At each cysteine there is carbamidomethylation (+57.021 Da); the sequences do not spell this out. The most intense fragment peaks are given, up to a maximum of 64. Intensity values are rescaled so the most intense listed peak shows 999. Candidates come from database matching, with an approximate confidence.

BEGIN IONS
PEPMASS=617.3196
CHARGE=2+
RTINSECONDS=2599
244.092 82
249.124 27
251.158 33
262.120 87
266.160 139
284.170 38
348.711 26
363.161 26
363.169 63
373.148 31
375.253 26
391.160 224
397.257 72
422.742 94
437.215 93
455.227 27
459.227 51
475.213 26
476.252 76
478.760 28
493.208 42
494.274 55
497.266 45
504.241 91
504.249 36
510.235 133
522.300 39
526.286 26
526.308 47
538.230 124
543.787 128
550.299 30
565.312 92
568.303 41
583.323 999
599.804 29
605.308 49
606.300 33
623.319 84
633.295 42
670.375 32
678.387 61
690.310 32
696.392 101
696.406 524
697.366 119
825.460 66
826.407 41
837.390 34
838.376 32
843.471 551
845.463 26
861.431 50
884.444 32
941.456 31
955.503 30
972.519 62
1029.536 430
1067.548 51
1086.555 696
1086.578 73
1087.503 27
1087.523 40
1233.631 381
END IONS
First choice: FGGEFLGEIHK, 0.99
Modifications: none | Error: +4.6 ppm | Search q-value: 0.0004 | Protein: VOC family protein (D1632_12815, A0A3M7L8F0) | Location: 25-35 | Protein's organism: Chryseobacterium nematophagum | Neutral mass: 1232.625 Da | Order not fixed by the main ion series: none
Fragment ions: 583.323 y5; 1086.555 y10; 843.471 y7; 696.406 y6; 1029.536 y9; 1233.631 prec; 391.160 b4; 266.160 y2-H2O; 510.235 a5; 543.787 y10 2+; 538.230 b5; 437.215 internal GEIH; 565.312 y5-H2O; 262.120 b3; 244.092 internal GGE; 397.257 y3; 825.460 y7-H2O; 363.169 a4; 972.519 y8; 678.387 y6-H2O; 526.308 y4; 633.295 b6-H2O; 1087.523 b10; 284.170 y2; 837.390 b8; 373.148 b4-H2O; 955.503 y8-NH3; 348.711 y6 2+

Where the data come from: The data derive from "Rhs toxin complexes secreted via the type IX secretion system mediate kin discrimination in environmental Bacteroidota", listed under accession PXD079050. The sample is from Chryseobacterium nematophagum. Sample details: material: culture supernatant (secreted proteins); genotype: wild type; time: overnight culture; extract: TCA precipitation. Digestion protease: trypsin. Acquisition instrument: timsTOF HT.